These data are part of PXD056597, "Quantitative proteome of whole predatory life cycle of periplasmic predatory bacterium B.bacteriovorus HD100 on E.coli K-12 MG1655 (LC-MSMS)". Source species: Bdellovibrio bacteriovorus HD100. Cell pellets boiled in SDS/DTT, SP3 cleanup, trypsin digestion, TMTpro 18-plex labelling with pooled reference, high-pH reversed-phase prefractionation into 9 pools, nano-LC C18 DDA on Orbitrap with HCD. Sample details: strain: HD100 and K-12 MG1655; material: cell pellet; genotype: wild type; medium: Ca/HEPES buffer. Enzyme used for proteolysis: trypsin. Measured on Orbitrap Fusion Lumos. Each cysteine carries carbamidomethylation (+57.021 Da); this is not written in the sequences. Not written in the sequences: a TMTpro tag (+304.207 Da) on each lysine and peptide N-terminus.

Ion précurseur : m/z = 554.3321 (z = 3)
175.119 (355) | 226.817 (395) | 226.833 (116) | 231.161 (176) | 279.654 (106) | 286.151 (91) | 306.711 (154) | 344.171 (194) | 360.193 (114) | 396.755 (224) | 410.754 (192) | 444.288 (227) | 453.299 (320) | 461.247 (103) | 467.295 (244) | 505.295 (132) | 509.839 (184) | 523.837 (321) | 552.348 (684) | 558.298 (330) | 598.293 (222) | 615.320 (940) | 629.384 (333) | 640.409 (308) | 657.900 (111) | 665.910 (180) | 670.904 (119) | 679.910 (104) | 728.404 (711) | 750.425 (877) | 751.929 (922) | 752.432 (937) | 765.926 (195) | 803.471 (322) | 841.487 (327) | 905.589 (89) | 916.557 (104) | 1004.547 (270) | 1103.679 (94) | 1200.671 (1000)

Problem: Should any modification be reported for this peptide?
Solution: No, there is none to report.

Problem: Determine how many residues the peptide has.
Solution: Residues: 12.

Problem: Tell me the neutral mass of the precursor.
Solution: From (m/z − 1.00728) × 3 we get 1659.974 Da.

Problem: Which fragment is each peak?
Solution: 175.119 (y(1)) | 231.161 (b(1)++) | 279.654 (y(5)++) | 286.151 (y(2)-NH3) | 360.193 (PVY internal) | 410.754 (b(4)++) | 461.247 (y(4)) | 467.295 (b(5)++) | 523.837 (b(6)++) | 552.348 (b(7)++) | 558.298 (y(5)) | 598.293 (y(6)-NH3) | 615.320 (y(6)) | 629.384 (b(9)++) | 640.409 (b(3)-NH3) | 670.904 (b(10)-H2O++) | 679.910 (b(10)++) | 728.404 (y(7)) | 803.471 (b(4)-NH3) | 841.487 (y(8)) | 916.557 (b(5)-NH3) | 1004.547 (y(9)) | 1103.679 (b(7)) | 1200.671 (y(11))

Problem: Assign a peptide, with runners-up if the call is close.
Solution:
1) RPVYILGPGTQR 0.99

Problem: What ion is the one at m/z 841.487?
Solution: That's y(8) at m/z 841.487, in other words the last 8 residues (ILGPGTQR), charge 1+.